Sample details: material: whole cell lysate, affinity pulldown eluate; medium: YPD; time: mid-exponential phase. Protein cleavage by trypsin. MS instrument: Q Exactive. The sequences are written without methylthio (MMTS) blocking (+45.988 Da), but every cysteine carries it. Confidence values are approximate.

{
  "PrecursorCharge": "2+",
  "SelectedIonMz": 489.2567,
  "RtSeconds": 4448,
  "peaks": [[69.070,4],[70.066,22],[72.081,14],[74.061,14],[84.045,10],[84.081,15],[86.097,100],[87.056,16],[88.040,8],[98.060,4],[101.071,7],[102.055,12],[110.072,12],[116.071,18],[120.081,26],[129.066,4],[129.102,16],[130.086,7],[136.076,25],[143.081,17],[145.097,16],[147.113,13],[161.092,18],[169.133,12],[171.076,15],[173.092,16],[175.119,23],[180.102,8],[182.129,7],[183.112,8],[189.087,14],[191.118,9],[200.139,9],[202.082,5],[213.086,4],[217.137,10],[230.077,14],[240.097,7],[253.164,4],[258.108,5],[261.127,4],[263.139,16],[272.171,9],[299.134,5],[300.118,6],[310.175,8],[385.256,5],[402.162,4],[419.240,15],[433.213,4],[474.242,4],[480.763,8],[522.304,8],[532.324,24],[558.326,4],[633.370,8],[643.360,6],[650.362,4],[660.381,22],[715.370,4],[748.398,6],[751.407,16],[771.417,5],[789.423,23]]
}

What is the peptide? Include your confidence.
STEQIRPF (high)

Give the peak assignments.
mz,ion
263.14,y2
419.24,y3
532.32,y4
660.38,y5
789.42,y6
189.09,b2
715.37,b6
643.36,y5-NH3
771.42,y6-H2O
171.08,b2-H2O
300.12,b3-H2O
161.09,a2
240.10,int EQ-H2O
258.11,int EQ
70.07,immonium P
74.06,immonium T
84.05,immonium E-H2O
86.10,immonium L/I
101.07,immonium Q
102.06,immonium E
120.08,immonium F